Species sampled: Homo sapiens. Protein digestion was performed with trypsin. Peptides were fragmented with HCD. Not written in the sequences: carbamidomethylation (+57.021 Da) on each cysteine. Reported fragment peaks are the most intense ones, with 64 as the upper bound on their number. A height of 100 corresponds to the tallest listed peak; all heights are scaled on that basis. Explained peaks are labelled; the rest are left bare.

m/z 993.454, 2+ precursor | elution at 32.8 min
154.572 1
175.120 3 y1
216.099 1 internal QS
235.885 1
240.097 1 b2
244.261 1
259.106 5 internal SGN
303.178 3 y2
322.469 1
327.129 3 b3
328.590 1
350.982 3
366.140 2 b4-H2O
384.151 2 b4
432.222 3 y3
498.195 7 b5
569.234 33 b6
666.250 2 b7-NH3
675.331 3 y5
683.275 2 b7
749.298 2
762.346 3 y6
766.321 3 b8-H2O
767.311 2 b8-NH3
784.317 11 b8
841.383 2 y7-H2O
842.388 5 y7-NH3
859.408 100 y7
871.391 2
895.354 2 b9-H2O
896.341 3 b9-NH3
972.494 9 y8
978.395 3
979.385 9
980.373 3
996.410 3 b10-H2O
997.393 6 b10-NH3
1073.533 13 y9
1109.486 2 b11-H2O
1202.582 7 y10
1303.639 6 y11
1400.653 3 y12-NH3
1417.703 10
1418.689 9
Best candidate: [Gln->pyro-Glu]-QQSGNANTETLPSGWEQR 99%
Modified residues: cyclisation to pyroglutamate on the N-terminus; Formula: C82H124N26O32; Explained intensity: 85%; From protein: NEDD4-like E3 ubiquitin-protein ligase WWP1 (WWP1, Q9H0M0); Residues: 341-358; Neutral mass: 1984.893 Da; Residues whose order the peaks leave open: Q1-Q2, G14-W15